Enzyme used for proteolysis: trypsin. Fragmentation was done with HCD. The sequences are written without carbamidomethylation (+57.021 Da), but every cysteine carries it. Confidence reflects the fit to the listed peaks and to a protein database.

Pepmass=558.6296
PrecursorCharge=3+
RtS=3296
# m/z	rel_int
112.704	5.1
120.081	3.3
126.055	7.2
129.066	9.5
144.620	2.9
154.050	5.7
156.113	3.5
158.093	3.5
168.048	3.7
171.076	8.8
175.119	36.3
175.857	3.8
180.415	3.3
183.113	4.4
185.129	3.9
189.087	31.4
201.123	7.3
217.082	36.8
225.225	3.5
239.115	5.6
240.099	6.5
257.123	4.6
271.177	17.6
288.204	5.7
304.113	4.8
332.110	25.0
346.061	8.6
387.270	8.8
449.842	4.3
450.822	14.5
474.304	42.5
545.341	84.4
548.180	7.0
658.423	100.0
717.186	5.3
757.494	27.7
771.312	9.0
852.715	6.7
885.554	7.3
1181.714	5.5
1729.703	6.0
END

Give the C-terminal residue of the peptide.
Residue: arginine (R).

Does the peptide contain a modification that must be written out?
No, none to report.

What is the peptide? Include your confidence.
{"SESEDLQQVIASVLR": 0.99}

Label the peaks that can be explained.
[(158.093, "y_1-NH3"), (175.119, "y_1"), (185.129, "internal-IA"), (189.087, "a_2"), (217.082, "b_2"), (257.123, "internal-QQ"), (271.177, "y_2-NH3"), (288.204, "y_2"), (304.113, "b_3"), (332.110, "internal-SED"), (387.270, "y_3"), (474.304, "y_4"), (545.341, "y_5"), (548.180, "b_5"), (658.423, "y_6"), (757.494, "y_7"), (771.312, "b_7-H2O"), (885.554, "y_8")]

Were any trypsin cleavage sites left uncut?
None present.